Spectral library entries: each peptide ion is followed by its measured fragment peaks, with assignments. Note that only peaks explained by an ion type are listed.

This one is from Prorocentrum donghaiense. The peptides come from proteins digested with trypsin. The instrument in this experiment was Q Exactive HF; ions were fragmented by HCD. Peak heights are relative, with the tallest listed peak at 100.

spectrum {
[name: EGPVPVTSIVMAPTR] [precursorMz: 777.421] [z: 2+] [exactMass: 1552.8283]
       m/z norm. int. annotation
--------------------------------
   155.081        5.1 internal GP
   169.098        2.7 internal AP
   169.133       79.6 internal PV-CO
   175.119        9.6         y1
   187.071        7.2         b2
   197.128       18.2 internal PV
   201.124        2.7 internal VT
   254.150        3.6 internal GPV
   266.113       40.1     b3-H2O
   280.167        3.5 internal PVT-H2O
   284.124       18.8         b3
   298.176        9.5 internal PVT
   355.197       26.9         a4
   356.196        6.0     y3-NH3
   365.180        6.1     b4-H2O
   373.219        9.0         y3
   383.191        6.9         b4
   385.208        4.6 internal PVTS
   444.256        8.4         y4
   575.297        8.5         y5
   674.366       13.7         y6
   787.450        5.2         y7
   874.481       12.8         y8
   975.527       26.6         y9
  1074.595        6.0        y10
  1171.649      100.0        y11
}
Estimated probability: 0.99

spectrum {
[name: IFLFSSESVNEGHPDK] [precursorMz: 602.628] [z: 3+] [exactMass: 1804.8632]
       m/z norm. int. annotation
--------------------------------
   102.055        5.4      imm E
   110.071        7.6      imm H
   120.081      100.0      imm F
   129.102        2.5     y1-H2O
   130.086        2.7     y1-NH3
   147.112        9.4         y1
   233.164       84.3         a2
   261.159       43.7         b2
   262.137        2.8         y2
   348.192        1.6 internal LFS
   359.192       19.8         y3
   438.172        3.5 internal NEGH
   553.274        2.1         y5
   682.323        2.2         y6
   796.354       11.8         y7
   895.424        2.6         y8
   982.451        8.2         y9
  1111.485        2.7        y10
  1198.539        3.0        y11
  1285.556        8.9        y12
}
Estimated probability: 0.99

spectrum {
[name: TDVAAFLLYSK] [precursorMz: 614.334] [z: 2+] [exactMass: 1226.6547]
       m/z norm. int. annotation
--------------------------------
   115.087       12.7 internal AA-CO
   120.081       25.9      imm F
   129.102       21.0     y1-H2O
   130.086       12.5     y1-NH3
   136.076       42.3      imm Y
   143.082       14.1 internal AA
   143.118       17.1 internal VA-CO
   147.113       21.1         y1
   171.113       15.5 internal VA
   189.086       36.6         a2
   216.133        4.4     y2-H2O
   217.082      100.0         b2
   219.112       12.2 internal AF
   234.145       26.7         y2
   242.148        7.4 internal VAA
   261.159       14.2 internal FL
   286.140        7.1 internal DVA
   290.150        6.6 internal AAF
   316.149       26.8         b3
   332.196       20.8 internal AFL
   374.244        3.7 internal FLL
   387.187        5.6         b4
   397.207       44.4         y3
   403.233       19.1 internal AAFL
   445.282        3.4 internal AFLL
   510.291       22.1         y4
   623.378       13.3         y5
   770.442       19.2         y6
   841.473       21.0         y7
   912.522       29.2         y8
}
Estimated probability: 0.99